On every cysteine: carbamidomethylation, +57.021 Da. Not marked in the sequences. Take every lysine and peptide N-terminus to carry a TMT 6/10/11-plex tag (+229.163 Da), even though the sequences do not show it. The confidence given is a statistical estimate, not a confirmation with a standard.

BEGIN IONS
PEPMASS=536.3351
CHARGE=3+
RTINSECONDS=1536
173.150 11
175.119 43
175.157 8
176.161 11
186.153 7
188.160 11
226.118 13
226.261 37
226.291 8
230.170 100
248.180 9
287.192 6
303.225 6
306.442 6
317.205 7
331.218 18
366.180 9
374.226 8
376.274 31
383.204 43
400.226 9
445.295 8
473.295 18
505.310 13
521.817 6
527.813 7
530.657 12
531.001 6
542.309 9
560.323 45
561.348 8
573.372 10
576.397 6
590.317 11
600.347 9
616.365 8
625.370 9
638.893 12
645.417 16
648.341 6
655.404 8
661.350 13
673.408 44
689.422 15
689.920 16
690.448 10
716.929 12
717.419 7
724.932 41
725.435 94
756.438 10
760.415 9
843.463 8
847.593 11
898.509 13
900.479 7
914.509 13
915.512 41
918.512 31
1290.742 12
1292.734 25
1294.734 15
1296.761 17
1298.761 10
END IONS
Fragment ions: 230.170 = cleaved tag, 303.225 = a(1)+, 331.218 = b(1)+, 376.274 = y(1)+, 530.657 = precursor-NH3+++, 573.372 = y(6)++, 590.317 = b(3)+, 616.365 = b(7)++, 638.893 = y(7)++, 661.350 = b(4)+, 760.415 = b(5)+
Proposed peptides:
- TMQAVNKK, 90%
Mods: only the fixed ones
Precursor error: -0.6 ppm
Explained intensity: 21%
Bond coverage: 6 of 7
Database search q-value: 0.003
Source protein: Charged multivesicular body protein 2b (CHMP2B, Q9UQN3)
Precursor neutral mass: 1605.983 Da
Order not fixed by the main ion series: N6-K7

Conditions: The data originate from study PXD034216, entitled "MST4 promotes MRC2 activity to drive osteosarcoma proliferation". Sample origin: Homo sapiens. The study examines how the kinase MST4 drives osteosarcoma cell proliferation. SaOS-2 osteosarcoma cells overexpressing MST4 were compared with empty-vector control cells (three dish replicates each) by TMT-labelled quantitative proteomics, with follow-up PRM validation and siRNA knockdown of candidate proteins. Recorded for this sample: strain: SaOS-2; material: osteosarcoma cells; tmt mix: MST4 overexpression and empty vector control, three replicates each. Proteolysis: trypsin. MS2 spectra: HCD, acquired on Orbitrap Fusion.